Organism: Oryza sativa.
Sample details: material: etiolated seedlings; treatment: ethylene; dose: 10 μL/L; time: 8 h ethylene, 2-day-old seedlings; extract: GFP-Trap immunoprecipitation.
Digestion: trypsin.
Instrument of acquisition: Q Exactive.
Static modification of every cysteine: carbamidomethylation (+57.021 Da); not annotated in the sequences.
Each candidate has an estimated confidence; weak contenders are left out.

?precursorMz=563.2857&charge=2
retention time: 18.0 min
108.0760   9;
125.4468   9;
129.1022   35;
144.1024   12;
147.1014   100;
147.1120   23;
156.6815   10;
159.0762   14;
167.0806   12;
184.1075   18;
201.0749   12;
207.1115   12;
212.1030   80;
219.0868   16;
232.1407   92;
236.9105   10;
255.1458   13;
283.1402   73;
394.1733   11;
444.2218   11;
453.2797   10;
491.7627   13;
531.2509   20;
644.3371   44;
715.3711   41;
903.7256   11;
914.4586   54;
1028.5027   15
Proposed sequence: PNAQAISPDGR
Est. probability: 99%
Not ruled out: -
Mods: none
Molecular formula: C46H76N16O17
Share of listed intensity explained: 60%
Bonds covered: 8 of 10
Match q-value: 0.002
From protein: Phenylalanine ammonia-lyase (PAL, P14717)
Ions assigned: 232.1407 y2 | 212.1030 b2 | 283.1402 b3 | 914.4586 y9 | 644.3371 y6 | 715.3711 y7 | 531.2509 y5 | 184.1075 a2 | 1028.5027 y10 | 255.1458 a3 | 394.1733 b4-NH3 | 444.2218 y4